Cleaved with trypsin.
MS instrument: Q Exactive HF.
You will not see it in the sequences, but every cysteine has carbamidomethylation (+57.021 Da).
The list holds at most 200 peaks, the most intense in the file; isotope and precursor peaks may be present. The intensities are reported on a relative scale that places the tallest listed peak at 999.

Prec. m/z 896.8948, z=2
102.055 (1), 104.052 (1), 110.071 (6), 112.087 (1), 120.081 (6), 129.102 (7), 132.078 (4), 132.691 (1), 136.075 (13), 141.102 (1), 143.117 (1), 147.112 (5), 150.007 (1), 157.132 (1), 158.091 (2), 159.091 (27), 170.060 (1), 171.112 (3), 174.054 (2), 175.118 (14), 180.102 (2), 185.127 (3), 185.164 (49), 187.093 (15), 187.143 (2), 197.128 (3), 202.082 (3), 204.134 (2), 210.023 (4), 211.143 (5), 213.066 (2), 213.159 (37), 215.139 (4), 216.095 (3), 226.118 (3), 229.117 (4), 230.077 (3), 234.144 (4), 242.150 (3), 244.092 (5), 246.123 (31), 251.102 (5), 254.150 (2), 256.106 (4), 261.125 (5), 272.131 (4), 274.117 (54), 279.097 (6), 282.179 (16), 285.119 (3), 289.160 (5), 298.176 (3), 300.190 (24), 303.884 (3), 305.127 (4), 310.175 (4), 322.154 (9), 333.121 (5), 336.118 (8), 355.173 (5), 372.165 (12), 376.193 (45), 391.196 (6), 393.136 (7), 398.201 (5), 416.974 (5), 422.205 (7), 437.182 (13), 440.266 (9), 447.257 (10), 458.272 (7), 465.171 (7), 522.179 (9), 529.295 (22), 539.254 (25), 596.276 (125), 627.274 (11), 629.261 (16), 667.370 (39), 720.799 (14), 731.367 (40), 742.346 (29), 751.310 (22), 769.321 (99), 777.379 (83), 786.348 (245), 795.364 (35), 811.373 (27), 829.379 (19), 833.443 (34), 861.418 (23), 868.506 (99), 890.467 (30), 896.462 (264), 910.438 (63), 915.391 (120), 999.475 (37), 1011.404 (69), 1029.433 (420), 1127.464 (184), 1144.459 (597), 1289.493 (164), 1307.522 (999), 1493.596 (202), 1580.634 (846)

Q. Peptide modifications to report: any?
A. Yes, this peptide has oxidation to kynurenine on W9.

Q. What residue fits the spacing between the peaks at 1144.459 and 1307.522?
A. Subtraction gives 163.063, which matches the residue mass of tyrosine (Y) (163.063).

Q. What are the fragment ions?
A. y1 +R (175.118), y2 +N (289.160), y3 +S (376.193), y4 +Y (539.254), y5 +G (596.276), y6 +W(+3.99) (786.348), y7 +E (915.391), y8 +N (1029.433), y9 +D (1144.459), y10 +Y (1307.522), y11 +W (1493.596), y12 +S (1580.634), b2 +LV (213.159), b3 +S (300.190), y1-17 (158.091), y2-17 (272.131), y6-17 (769.321), b3-18 (282.179), a2 (185.164), internal SN (202.082), internal NE-28 (216.095), internal DN (230.077), internal NE (244.092), internal SW-28 (246.123), internal YS (251.102), internal SW-18 (256.106), internal SW (274.117), internal YD (279.097), internal YDN (393.136), internal SWY (437.182), internal WYD (465.171), internal YDNE (522.179), imm(E) (102.055), imm(R-17) (112.087), imm(Y) (136.075), imm(W) (159.091)

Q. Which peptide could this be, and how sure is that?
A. LVSWYDNEW(+3.99)GYSNR (90%)

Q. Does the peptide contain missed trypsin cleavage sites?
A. No site was missed.